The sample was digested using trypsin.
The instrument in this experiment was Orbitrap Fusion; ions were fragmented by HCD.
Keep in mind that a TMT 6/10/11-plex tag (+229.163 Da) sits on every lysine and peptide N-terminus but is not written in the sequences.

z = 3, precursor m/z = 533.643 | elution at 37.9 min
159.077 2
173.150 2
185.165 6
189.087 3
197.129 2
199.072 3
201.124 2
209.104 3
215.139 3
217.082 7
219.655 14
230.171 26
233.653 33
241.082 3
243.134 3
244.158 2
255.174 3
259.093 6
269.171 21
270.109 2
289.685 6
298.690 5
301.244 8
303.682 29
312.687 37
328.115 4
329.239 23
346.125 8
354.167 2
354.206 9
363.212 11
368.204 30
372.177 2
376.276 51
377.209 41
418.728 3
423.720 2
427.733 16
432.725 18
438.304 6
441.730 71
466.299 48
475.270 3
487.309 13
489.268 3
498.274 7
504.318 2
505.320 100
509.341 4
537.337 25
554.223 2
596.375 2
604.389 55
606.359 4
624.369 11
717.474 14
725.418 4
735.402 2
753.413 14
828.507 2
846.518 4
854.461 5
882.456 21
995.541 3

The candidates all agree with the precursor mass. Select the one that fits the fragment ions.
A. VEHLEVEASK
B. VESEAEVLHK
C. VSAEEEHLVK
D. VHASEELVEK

D
b and y ions matched: 2 for A, 2 for B, 3 for C and 18 for D.

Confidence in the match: 99%
Peak assignments: y_2 (505.320) | b_6^2 (441.730) | y_3 (604.389) | y_1 (376.276) | b_2 (466.299) | b_5^2 (377.209) | b_4^2 (312.687) | b_2^2 (233.653) | b_5-18^2 (368.204) | b_4-18^2 (303.682) | tag ion (230.171) | b_3 (537.337) | b_1 (329.239) | b_3^2 (269.171) | b_6 (882.456) | b_6-18^2 (432.725) | b_5 (753.413) | y_4 (717.474) | y_2-18 (487.309) | b_4 (624.369) | a_1 (301.244) | internal SEE (346.125) | internal SE (217.082) | b_7^2 (498.274) | internal EE (259.093) | a_2 (438.304) | a_6 (854.461) | a_3 (509.341) | y_5 (846.518) | internal SEE-18 (328.115) | a_5 (725.418) | b_4-18 (606.359) | internal EE-18 (241.082) | internal EL-28 (215.139) | b_7 (995.541) | internal SE-18 (199.072) | internal SE-28 (189.087) | internal EL (243.134) | internal HA (209.104) | b_7-18^2 (489.268) | y_2-18^2 (244.158) | b_5-18 (735.402) | internal AS (159.077) | internal EEL (372.177) | y_5-18 (828.507) | internal EEL-18 (354.167) | a_4 (596.375)